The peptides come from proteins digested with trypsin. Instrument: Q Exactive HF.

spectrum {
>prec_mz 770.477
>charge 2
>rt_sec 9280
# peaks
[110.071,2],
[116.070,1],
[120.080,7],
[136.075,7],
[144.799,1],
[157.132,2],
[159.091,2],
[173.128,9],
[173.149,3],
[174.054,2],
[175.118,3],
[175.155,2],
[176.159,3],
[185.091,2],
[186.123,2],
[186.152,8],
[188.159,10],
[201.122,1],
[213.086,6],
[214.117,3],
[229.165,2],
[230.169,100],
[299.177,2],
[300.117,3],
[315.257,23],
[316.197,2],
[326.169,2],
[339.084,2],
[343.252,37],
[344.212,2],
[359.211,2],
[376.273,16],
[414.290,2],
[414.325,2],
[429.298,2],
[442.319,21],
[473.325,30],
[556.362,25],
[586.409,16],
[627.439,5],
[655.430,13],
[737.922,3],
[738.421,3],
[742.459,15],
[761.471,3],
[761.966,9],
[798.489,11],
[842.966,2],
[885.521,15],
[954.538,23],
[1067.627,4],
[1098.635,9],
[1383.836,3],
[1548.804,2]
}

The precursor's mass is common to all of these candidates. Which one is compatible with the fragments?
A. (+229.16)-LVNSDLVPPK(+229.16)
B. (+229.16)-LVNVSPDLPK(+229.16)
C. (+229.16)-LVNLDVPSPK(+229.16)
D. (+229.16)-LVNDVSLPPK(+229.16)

(B)
b and y ions with a match: 7 for A, 13 for B, 7 for C and 7 for D.

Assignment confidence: 0.99
Ions assigned:
m/z 185.091: int(SP)
m/z 186.123: int(VN-CO)
m/z 213.086: int(PD)
m/z 214.117: int(VN)
m/z 230.169: tag ion
m/z 300.117: int(SPD)
m/z 315.257: a1
m/z 326.169: int(PDL)
m/z 343.252: b1
m/z 376.273: y1
m/z 414.325: a2
m/z 442.319: b2
m/z 473.325: y2
m/z 556.362: b3
m/z 586.409: y3
m/z 627.439: a4
m/z 655.430: b4
m/z 742.459: b5
m/z 761.471: precursor-H2O^2
m/z 761.966: precursor-NH3^2
m/z 798.489: y5
m/z 885.521: y6
m/z 954.538: b7
m/z 1067.627: b8
m/z 1098.635: y8